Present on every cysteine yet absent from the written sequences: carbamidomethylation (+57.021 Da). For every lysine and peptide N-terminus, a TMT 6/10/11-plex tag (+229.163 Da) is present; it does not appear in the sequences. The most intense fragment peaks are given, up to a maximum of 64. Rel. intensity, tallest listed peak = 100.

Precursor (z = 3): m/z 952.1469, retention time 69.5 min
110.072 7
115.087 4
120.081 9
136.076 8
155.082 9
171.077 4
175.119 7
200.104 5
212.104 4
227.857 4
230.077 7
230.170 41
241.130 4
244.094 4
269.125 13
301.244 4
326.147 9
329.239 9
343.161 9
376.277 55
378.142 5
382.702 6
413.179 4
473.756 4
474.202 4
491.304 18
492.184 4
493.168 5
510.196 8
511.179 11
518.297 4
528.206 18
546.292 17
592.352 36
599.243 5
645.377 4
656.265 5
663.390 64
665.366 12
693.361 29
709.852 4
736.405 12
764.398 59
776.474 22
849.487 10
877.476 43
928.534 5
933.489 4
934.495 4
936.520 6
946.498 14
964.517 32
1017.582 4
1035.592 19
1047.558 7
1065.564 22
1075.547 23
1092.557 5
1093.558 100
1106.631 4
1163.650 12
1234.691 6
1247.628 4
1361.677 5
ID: VGCFALSEPGNGSDAGAASTIATDK (firm)
Modifications: only the fixed ones
Formula: C115[13C]8H198N30[15N]2O43S
Precursor mass error: -1.1 ppm
Explained intensity: 84%
Backbone bonds with an ion: 18 of 24
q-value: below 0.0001
Protein: Short-chain specific acyl-CoA dehydrogenase, mitochondrial (Arc42, Q9VDT1)
Taxon: Drosophila melanogaster
Fragment ions: 376.277 is y1, 491.304 is y2, 592.352 is y3, 663.390 is y4, 776.474 is y5, 1035.592 is y8, 518.297 is y8(2+), 1106.631 is y9, 1163.650 is y10, 1234.691 is y11, 329.239 is b1, 546.292 is b3, 693.361 is b4, 764.398 is b5, 877.476 is b6, 964.517 is b7, 1093.558 is b8, 1247.628 is b10, 1361.677 is b11, 645.377 is y4-18, 1017.582 is y8-18, 946.498 is b7-18, 1075.547 is b8-18, 301.244 is a1, 665.366 is a4, 736.405 is a5, 849.487 is a6, 936.520 is a7, 1065.564 is a8, 155.082 is internal-PG, 200.104 is internal-AGA, 244.094 is internal-DAG, 269.125 is internal-PGN, 326.147 is internal-PGNG, 413.179 is internal-PGNGS, 528.206 is internal-PGNGSD, 120.081 is Imm-F, 230.170 is tag ion

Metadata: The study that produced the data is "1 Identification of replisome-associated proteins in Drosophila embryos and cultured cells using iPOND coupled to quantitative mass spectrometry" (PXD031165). The sample was prepared from Drosophila melanogaster. Sample details: extract: iPOND streptavidin pull-down of EdU-labelled nascent chromatin; multiplexed conditions: EdU pulse and thymidine chase replicates. The proteins were cleaved with trypsin. Acquired with HCD fragmentation.